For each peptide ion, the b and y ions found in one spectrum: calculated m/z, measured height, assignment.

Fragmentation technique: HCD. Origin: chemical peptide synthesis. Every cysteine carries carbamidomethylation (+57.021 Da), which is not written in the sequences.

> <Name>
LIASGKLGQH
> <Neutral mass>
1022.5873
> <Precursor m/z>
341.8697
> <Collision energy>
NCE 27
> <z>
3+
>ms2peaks
156.08;6099 (y1)
227.18;1600 (b2)
284.14;200 (y2)
291.67;800 (y5++)
320.18;2200 (y6++)
341.16;2600 (y3)
342.23;200 (b7++)
363.70;7202 (y7++)
399.22;10000 (y8++)
454.24;3601 (y4)
455.76;1600 (y9++)
582.34;600 (y5)
639.36;2700 (y6)
726.39;3301 (y7)
797.43;1100 (y8)

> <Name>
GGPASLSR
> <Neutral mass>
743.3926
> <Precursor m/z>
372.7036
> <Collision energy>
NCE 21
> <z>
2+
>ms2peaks
115.05;200 (b2)
212.10;700 (b3)
262.15;300 (y2)
283.14;400 (b4)
315.68;10000 (y6++)
344.19;400 (y7++)
370.17;200 (b5)
375.24;600 (y3)
462.27;2500 (y4)
533.30;1200 (y5)
630.36;400 (y6)

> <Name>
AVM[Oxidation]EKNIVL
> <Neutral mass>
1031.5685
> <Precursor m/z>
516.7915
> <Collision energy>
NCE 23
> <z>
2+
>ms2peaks
132.10;2100 (y1)
171.11;900 (b2)
231.17;2000 (y2)
318.15;500 (b3)
345.17;100 (b6++)
401.71;3201 (b7++)
431.74;600 (y7++)
447.19;200 (b4)
451.24;2700 (b8++)
481.27;200 (y8++)
575.29;300 (b5)
586.39;100 (y5)
689.33;1600 (b6)
715.43;700 (y6)
802.41;10000 (b7)
862.47;2000 (y7)
901.48;2900 (b8)

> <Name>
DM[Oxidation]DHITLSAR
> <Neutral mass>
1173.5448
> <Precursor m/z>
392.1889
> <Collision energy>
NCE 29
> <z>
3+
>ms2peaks
167.10;300 (y3++)
175.12;2300 (y1)
223.64;200 (y4++)
246.16;1300 (y2)
258.08;200 (b4++)
263.07;200 (b2)
333.19;10000 (y3)
378.10;200 (b3)
399.24;600 (y7++)
446.27;5898 (y4)
456.75;600 (y8++)
515.16;2000 (b4)
530.27;300 (y9++)
547.32;5400 (y5)
628.24;500 (b5)
660.40;1600 (y6)
729.29;500 (b6)

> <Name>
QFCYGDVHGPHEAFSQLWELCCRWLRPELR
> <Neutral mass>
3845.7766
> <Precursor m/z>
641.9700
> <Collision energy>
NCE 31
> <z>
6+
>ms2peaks
175.12;1200 (y1)
276.13;600 (b2)
288.20;2900 (y2)
436.16;200 (b3)
476.53;200 (b12+++)
485.29;200 (y7++)
514.30;600 (y4)
520.27;1600 (y11+++)
563.29;3401 (y12+++)
578.24;200 (b15+++)
625.32;10000 (y13+++)
643.35;2500 (y9++)
663.01;4600 (y14+++)
705.70;900 (y15+++)
723.37;700 (y10++)
734.71;2700 (y16+++)
779.91;200 (y11++)
783.73;1200 (y17+++)
801.36;200 (b20+++)
807.41;1100 (y18+++)
844.43;600 (y12++)
850.42;1000 (y19+++)
866.86;300 (b15++)
896.11;200 (y20+++)
928.46;300 (y21+++)
937.47;300 (y13++)
947.47;400 (y22+++)
994.01;200 (y14++)

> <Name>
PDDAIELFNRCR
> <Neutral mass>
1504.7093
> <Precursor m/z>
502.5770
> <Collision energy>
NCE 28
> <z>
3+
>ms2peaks
213.09;700 (b2)
328.11;500 (b3)
399.15;300 (b4)
433.23;700 (y6++)
497.75;700 (y7++)
554.29;1100 (y8++)
589.81;1801 (y9++)
647.32;5400 (y10++)
704.84;10000 (y11++)

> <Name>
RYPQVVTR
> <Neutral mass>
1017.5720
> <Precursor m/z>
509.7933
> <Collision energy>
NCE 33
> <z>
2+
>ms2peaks
175.12;10000 (y1)
273.15;980 (b4++)
276.17;392 (y2)
320.17;1765 (b2)
322.68;980 (b5++)
350.21;1765 (y6++)
375.24;392 (y3)
431.74;588 (y7++)
474.30;784 (y4)
545.28;3137 (b4)
602.36;588 (y5)
644.35;3530 (b5)
699.41;8037 (y6)
743.42;2942 (b6)
844.47;2549 (b7)
862.48;5688 (y7)

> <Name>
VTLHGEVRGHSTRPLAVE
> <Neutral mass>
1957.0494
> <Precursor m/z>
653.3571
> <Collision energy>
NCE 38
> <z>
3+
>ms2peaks
148.06;1500 (y1)
201.12;2100 (b2)
247.13;600 (y2)
451.27;200 (b4)
528.30;600 (y5)
587.31;500 (b11++)
611.84;200 (y11++)
637.33;200 (b6)
661.37;3701 (y12++)
684.40;100 (y6)
725.89;700 (y13++)
754.40;10000 (y14++)
785.45;300 (y7)
822.93;5698 (y15++)
856.47;100 (b16++)
872.48;700 (y8)
879.47;2100 (y16++)
930.00;900 (y17++)
1009.54;400 (y9)
1066.56;1000 (y10)

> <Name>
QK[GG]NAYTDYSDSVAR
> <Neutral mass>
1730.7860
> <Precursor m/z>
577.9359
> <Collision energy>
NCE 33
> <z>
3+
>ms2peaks
175.12;1100 (y1)
246.16;800 (y2)
317.66;100 (y6++)
345.22;700 (y3)
360.18;100 (b5++)
371.20;400 (b2)
399.19;300 (y7++)
410.70;100 (b6++)
432.26;4700 (y4)
468.21;600 (b7++)
485.25;300 (b3)
547.28;5200 (y5)
556.28;500 (b4)
634.32;10000 (y6)
719.35;700 (b5)
797.38;3999 (y7)
820.39;200 (b6)
912.41;3101 (y8)
935.42;900 (b7)
1013.45;1600 (y9)

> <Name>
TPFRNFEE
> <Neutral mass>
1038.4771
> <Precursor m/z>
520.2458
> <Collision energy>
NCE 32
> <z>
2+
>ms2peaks
148.06;5000 (y1)
199.11;1500 (b2)
308.66;500 (b5++)
382.20;3899 (b6++)
446.72;1500 (b7++)
469.72;10000 (y7++)
502.28;700 (b4)
616.32;1899 (b5)
694.32;4099 (y5)
763.39;3301 (b6)
841.38;9702 (y6)
892.43;3301 (b7)
938.44;5298 (y7)

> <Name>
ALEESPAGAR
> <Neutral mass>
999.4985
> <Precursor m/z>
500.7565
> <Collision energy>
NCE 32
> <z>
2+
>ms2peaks
175.12;600 (y1)
185.13;5400 (b2)
236.14;2200 (y5++)
246.16;200 (y2)
279.65;800 (y6++)
303.18;1100 (y3)
314.17;1000 (b3)
374.21;700 (y4)
443.21;200 (b4)
465.24;100 (y9++)
471.27;6299 (y5)
530.25;100 (b5)
558.30;6099 (y6)
687.34;6499 (y7)
816.38;10000 (y8)
929.47;100 (y9)